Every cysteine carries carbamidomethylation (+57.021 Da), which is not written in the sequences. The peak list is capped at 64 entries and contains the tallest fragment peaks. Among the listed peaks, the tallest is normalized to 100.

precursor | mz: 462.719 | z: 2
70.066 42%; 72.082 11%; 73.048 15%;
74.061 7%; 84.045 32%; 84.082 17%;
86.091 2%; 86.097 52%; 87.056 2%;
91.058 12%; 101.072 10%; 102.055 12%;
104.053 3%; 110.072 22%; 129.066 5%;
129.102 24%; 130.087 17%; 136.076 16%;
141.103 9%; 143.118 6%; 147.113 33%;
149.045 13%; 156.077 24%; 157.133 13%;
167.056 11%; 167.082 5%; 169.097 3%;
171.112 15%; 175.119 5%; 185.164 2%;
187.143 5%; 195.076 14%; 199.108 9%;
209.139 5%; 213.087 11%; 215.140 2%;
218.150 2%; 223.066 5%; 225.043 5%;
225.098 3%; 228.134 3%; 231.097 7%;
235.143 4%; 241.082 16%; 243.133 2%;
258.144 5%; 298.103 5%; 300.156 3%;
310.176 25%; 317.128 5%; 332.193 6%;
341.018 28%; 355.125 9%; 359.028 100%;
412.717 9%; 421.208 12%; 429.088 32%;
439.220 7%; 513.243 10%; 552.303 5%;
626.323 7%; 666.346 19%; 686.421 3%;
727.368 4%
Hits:
#1 EEGGLEYK, probability 0.99
Molecular formula: C40H61N9O16
Monoisotopic mass: 923.4236 Da
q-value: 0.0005
Neutral mass: 923.423 Da
Stretches of unproven order: none
Ion assignments: {"y1": 147.113, "y2": 310.176, "y3": 439.220, "y4": 552.303, "y6": 666.346, "y1-H2O": 129.102, "y1-NH3": 130.087, "y3-H2O": 421.208, "b2-H2O": 241.082, "b3-H2O": 298.103, "b4-H2O": 355.125, "a1": 102.055, "a2": 231.097, "int. GGL": 228.134, "int. GLE": 300.156, "imm(E-H2O)": 84.045, "imm(K-NH3)": 84.082, "imm(L/I)": 86.097, "imm(Y)": 136.076}

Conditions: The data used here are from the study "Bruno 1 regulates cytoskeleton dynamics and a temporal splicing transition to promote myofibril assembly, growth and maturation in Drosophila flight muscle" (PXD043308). Taxon: Drosophila melanogaster. Experimental condition: material: flight muscle. Digestion protease: trypsin. Note that the data were acquired on Q Exactive HF with HCD fragmentation.